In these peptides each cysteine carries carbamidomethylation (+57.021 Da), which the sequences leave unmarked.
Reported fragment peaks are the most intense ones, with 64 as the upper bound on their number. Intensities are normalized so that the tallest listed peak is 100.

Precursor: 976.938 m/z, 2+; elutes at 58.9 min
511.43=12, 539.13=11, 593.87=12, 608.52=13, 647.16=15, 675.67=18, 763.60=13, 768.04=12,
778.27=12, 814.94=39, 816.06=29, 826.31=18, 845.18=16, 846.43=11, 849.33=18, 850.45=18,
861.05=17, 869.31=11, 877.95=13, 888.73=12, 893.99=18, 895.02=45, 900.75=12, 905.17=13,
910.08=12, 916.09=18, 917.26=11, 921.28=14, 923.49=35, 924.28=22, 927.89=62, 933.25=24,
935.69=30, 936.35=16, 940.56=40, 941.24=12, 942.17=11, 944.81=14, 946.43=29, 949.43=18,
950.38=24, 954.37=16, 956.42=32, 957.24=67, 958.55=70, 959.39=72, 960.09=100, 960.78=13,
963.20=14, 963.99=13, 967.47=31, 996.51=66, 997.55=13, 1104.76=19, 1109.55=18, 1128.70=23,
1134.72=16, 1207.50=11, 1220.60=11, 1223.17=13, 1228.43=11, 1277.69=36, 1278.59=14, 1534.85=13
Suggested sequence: ESDSPCPAIFAMSNPTTK
Match probability: 90%
Could also be: none found
Elemental formula: C82H129N21O30S2; Matched intensity: 17%; Backbone bonds with an ion: 6 of 17; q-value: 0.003; Precursor neutral mass: 1951.861 Da; Stretches of unproven order: E1-S4, P5-C6, P7-A8, M12-K18
Peaks accounted for:
  768.04 y(14)++
  778.27 y(7)
  826.31 b(8)-H2O
  849.33 y(8)
  967.47 precursor-H2O++
  996.51 y(9)
  997.55 y(9) isotope
  1109.55 y(10)
  1277.69 y(12)
  1278.59 y(12) isotope
  1534.85 y(14)

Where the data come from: Cleavage enzyme: trypsin. The method of fragmentation was CID. Expect fragment mass errors of up to 0.5 m/z.